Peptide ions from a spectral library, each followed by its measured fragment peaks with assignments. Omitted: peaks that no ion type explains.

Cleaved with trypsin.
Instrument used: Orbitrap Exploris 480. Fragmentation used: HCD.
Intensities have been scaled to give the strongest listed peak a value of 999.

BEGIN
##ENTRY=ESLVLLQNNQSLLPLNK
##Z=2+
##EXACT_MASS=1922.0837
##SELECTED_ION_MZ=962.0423
MZ Abund annotation
129.10 477 y1-H2O
147.11 196 y1
261.16 117 y2
312.15 141 b3-H2O
330.17 124 b3
411.22 73 b4-H2O
429.24 91 b4
471.29 999 y4
584.38 82 y5
1140.63 111 y10
1268.69 159 y11
1494.86 112 y13
END
Confidence: strong

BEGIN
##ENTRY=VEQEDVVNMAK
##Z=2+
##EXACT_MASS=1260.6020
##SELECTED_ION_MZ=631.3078
MZ Abund annotation
101.07 138 imm. Q
102.06 95 imm. E
129.10 829 y1-H2O
130.09 415 y1-NH3
147.11 999 y1
201.12 305 a2
218.15 68 y2
229.12 234 b2
463.23 200 y4
486.22 87 b4
508.25 263 y9-H2O²⁺
562.30 221 y5
661.37 71 y6
776.40 171 y7
905.44 220 y8
1033.49 204 y9
END
Confidence: very strong

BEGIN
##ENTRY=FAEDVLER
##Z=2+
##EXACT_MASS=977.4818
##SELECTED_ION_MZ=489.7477
MZ Abund annotation
102.05 51 imm. E
120.08 999 imm. F
175.12 139 y1
191.12 274 a2
217.08 35 int(ED-CO)
219.11 150 b2
245.08 41 int(ED)
304.16 33 y2
417.24 64 y3
457.23 36 int(EDVL)
516.31 106 y4
631.34 157 y5
742.37 44 y6-H2O
760.38 395 y6
831.42 248 y7
END
Confidence: very strong

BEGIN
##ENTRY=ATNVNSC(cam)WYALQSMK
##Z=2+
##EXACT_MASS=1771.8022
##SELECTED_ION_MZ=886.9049
MZ Abund annotation
129.10 257 y1-H2O
130.09 103 y1-NH3
136.08 137 imm. Y
145.10 78 a2
147.11 300 y1
155.08 127 b2-H2O
159.09 216 imm. W
173.09 110 b2
186.12 336 int(NV-CO)
214.12 154 int(NV)
216.10 112 int(TN)
269.12 331 b3-H2O
278.15 106 y2
287.13 621 b3
358.21 345 a4
365.18 336 y3
386.20 229 b4
476.22 94 y4-NH3
493.24 246 y4
569.27 96 b6-H2O
606.33 284 y5
677.36 369 y6
840.43 438 y7
1026.51 383 y8
1186.54 332 y9
1273.57 602 y10
1369.61 80 y11-H2O
1370.59 209 y11-NH3
1387.62 999 y11
1486.70 192 y12
END
Confidence: very strong

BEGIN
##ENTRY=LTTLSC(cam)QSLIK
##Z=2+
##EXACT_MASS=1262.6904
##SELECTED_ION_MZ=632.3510
MZ Abund annotation
101.07 40 imm. Q
129.10 170 y1-H2O
130.09 127 y1-NH3
147.11 265 y1
185.09 63 int(TT-H2O)
187.14 632 a2
197.13 189 b2-H2O
201.12 36 int(LS)
203.10 54 int(TT)
215.14 364 b2
260.20 96 y2
298.18 368 b3-H2O
316.18 50 b3
373.28 36 y3
411.26 34 b4-H2O
460.31 72 y4
474.76 42 y8²⁺
516.28 217 y9-H2O²⁺
588.37 54 y5
623.34 36 parent-H2O²⁺
748.40 210 y6
835.43 999 y7
948.52 358 y8
1049.56 585 y9
1150.61 149 y10
END
Confidence: very strong